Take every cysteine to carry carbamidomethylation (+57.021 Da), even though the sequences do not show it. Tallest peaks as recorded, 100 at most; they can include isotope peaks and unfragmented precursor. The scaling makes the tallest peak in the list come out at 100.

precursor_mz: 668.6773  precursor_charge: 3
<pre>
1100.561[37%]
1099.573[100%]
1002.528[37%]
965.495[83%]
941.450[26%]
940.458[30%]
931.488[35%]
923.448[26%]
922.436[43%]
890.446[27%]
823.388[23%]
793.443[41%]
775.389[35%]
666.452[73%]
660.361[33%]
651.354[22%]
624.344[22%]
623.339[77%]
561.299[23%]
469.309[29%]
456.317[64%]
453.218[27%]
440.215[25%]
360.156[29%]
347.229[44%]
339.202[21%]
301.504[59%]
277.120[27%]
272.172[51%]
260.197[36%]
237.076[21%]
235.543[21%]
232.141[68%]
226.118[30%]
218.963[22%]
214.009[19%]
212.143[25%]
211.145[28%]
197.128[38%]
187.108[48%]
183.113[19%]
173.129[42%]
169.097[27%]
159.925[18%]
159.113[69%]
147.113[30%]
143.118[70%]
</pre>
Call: VSVLDHGMTVGDGIFETVK (prob. 0.90)
Modified residues: none
Chemical formula: C88H142N22O29S
Theoretical neutral mass: 2003.0034 Da
Explained intensity: 26%
Cleavages seen: 7 of 18
Taxon: Streptomyces peucetius
Neutral mass: 2003.010 Da
Peak annotations:
| m/z | ion |
|---|---|
| 147.113 | y1 |
| 159.113 | a2 |
| 169.097 | b2-H2O |
| 187.108 | b2 |
| 347.229 | y3 |
| 623.339 | y5 |
| 624.344 | y5 isotope |
| 793.443 | y7 |
| 940.458 | b9 |
| 965.495 | y9 |

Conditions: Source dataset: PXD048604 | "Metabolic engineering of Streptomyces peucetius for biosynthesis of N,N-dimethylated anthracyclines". Origin (species): Streptomyces peucetius subsp. caesius. The digesting enzyme was trypsin. Recorded with HCD fragmentation (instrument: Q Exactive HF).